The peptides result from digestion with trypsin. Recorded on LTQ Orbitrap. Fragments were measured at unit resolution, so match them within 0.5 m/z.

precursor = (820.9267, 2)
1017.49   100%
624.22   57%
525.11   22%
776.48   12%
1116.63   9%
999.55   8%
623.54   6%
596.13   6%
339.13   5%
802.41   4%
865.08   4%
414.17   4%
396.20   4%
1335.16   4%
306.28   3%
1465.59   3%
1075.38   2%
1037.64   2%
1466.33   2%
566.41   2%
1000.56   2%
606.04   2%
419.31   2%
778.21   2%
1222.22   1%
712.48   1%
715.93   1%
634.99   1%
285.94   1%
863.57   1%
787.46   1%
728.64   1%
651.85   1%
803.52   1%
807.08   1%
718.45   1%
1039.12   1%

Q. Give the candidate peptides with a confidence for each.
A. {"(pyro)-QVQGEVPGSPIFIMR": "high, 99%"}

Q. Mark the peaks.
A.
306.28 → y2
339.13 → b3
396.20 → b4
525.11 → b5
566.41 → y4
596.13 → a6
623.54 → y11++
624.22 → b6
776.48 → y6
999.55 → y9-H2O
1017.49 → y9
1075.38 → b11
1116.63 → y10

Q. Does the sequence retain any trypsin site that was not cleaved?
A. No.